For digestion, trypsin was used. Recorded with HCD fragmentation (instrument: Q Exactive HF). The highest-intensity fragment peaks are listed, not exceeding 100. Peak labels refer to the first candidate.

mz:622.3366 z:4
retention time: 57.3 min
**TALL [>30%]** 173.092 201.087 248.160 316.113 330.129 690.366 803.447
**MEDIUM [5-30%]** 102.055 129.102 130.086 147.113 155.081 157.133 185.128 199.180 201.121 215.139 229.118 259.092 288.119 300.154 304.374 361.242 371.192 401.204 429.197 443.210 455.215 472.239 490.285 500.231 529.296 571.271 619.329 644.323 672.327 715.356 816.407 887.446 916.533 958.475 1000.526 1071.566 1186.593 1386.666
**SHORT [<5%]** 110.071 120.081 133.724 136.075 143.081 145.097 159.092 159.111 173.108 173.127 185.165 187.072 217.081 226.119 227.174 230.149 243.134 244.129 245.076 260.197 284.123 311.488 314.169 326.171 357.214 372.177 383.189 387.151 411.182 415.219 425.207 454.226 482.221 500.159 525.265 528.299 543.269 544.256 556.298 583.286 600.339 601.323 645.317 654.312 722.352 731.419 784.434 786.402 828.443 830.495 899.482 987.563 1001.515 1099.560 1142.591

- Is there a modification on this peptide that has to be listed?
  None.

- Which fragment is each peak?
  102.06: imm. E | 129.10: y1-H2O | 130.09: y1-NH3 | 143.08: AA internal | 147.11: y1 | 157.13: LA-CO internal | 173.09: a2 | 185.13: LA internal | 187.07: AD internal | 199.18: LL-CO internal | 201.09: b2 | 201.12: DL-CO internal | 215.14: LT internal | 217.08: ED-CO internal | 227.17: LL internal | 229.12: DL internal | 230.15: y2-H2O | 243.13: EI internal | 244.13: DK internal | 245.08: ED internal | 248.16: y2 | 259.09: EE internal | 288.12: a3 | 300.15: DLA internal | 314.17: LAE internal | 316.11: b3 | 330.13: AEE internal | 357.21: DKL internal | 361.24: y3 | 371.19: DLAA internal | 372.18: EEI internal | 401.20: a4 | 411.18: b4-H2O | 429.20: b4 | 443.21: LAEE internal | 472.24: a5 | 482.22: b5-H2O | 490.29: y4 | 500.23: b5 | 571.27: b6 | 601.32: y5-H2O | 619.33: y5 | 654.31: b7-H2O | 690.37: y6 | 803.45: y7 | 916.53: y8 | 987.56: y9 | 1071.57: a11 | 1099.56: b11 | 1386.67: b14

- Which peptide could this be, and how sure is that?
  AEDLAATADKLTADIALLAEEITK - firm, 99%